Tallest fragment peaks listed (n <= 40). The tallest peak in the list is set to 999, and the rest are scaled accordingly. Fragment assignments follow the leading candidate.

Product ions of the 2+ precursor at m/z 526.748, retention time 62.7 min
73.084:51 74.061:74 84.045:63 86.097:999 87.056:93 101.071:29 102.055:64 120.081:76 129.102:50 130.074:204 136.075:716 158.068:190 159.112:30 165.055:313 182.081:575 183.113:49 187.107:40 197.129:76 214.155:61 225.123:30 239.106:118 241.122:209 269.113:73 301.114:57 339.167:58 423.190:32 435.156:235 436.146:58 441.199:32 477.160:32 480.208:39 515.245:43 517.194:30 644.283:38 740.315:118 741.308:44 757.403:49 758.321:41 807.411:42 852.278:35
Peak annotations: 182.081 (y1) | 515.245 (b5) | 644.283 (b6) | 758.321 (b7) | 225.123 (b2-NH3) | 339.167 (b3-H2O) | 441.199 (b4-NH3) | 740.315 (b7-H2O) | 741.308 (b7-NH3) | 101.071 (a1) | 214.155 (a2) | 301.114 (internal-GEN) | 74.061 (T immonium) | 84.045 (E-H2O immonium) | 86.097 (L/I immonium) | 87.056 (N immonium) | 102.055 (E immonium) | 136.075 (Y immonium)
Plausible peptides:
1. QIDTGENLY | 99%
PTMs: none | Elemental formula: C45H69N11O18 | Intensity explained: 61% | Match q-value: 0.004 | From protein: Zinc finger protein 267 (ZNF267, Q14586) | Order taken from the database: Q1-G5

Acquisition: Taxonomy: Homo sapiens. Recorded for this sample: extract: MHC class I immunoprecipitated peptides. No protease was added before measurement. The instrument used was orbitrap.